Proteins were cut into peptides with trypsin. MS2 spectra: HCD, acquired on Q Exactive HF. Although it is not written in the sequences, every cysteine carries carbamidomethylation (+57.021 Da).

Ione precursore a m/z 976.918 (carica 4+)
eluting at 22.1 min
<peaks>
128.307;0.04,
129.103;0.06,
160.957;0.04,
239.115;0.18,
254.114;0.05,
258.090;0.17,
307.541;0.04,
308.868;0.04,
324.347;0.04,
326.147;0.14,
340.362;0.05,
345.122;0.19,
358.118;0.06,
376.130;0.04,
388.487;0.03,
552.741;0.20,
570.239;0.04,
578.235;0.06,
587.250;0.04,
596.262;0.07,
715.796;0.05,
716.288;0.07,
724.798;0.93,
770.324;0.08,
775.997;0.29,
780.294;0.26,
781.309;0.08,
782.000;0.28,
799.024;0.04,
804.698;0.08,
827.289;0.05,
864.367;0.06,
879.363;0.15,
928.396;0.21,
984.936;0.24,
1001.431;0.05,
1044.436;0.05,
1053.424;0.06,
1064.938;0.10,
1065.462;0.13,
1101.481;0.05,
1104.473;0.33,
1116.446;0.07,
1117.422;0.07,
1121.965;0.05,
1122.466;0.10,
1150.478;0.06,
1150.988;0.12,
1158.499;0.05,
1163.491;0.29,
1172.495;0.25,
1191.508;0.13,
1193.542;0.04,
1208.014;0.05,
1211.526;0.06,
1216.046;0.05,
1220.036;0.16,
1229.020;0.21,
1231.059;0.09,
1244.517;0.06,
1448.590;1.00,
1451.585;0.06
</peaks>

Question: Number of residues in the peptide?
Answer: 33 amino acid residues.

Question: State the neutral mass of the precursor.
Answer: 3903.643 Da = 4 × (m/z − 1.00728).

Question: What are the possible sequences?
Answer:
* THSPECDSTTKPEQEQICNTIPCSPQVSDENCR: confident

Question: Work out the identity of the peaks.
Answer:
y4: 578.24
y6 +SD: 780.29
y7 +V: 879.36
y9 +PQ: 1104.47
y9^2: 552.74
y10 +S: 1191.51
y10^2: 596.26
y12 +PC: 1448.59
y12^2: 724.80
b2 +TH: 239.12
b3 +S: 326.15
b7: 827.29
b11: 1244.52
b15^2: 864.37
b16^2 +Q: 928.40
b17^2 +I: 984.94
b18^2 +C: 1064.94
b19^2 +N: 1121.97
b20^2 +T: 1172.50
b20^3: 782.00
y10-H2O^2: 587.25
y12-H2O^2: 715.80
y12-NH3^2: 716.29
b20-H2O^2: 1163.49
b21-H2O^2: 1220.04
int(PC): 258.09
int(PCS): 345.12
int(CNT-H2O): 358.12
int(CNT): 376.13
int(PCSPQ): 570.24
b19^2 M+1: 1122.47

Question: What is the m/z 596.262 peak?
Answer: It is y10^2 at m/z 596.262: the last 10 residues (SPQVSDENCR), charge 2+.